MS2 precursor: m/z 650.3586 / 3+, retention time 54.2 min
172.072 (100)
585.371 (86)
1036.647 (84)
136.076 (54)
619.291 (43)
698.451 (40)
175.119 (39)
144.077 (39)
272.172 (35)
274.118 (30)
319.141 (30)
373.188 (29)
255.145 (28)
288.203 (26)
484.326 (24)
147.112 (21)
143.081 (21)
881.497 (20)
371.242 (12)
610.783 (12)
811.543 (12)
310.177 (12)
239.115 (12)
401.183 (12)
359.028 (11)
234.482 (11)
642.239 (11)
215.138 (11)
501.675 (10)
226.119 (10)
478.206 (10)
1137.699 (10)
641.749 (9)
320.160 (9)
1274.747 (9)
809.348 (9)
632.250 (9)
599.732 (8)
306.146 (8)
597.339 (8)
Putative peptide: (+43.01)-QFVEQHTPQLLTLVPR (secure)
Modifications: carbamylation on the N-terminus
Chemical formula: C88H141N25O25
Explained intensity: 61%
Bond coverage: 12 of 15
From protein: Pulmonary surfactant-associated protein B (SFTPB, P07988)
Organism: Homo sapiens
Residues whose order the peaks leave open: V3-Q5, P8-Q9
Fragment ions:
a1: 144.077
b1: 172.072
y1: 175.119
internal LT: 215.138
internal PQ: 226.119
internal HT: 239.115
y2-NH3: 255.145
y2: 272.172
b2: 319.141
y3: 371.242
b3-NH3: 401.183
y4: 484.326
y5: 585.371
y6: 698.451
y7: 811.543
y9: 1036.647
y10: 1137.699
y11: 1274.747

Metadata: Sample: Homo sapiens. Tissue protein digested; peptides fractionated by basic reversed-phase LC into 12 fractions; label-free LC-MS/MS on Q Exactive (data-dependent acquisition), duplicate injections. Digest: trypsin. Fragmentation used: HCD.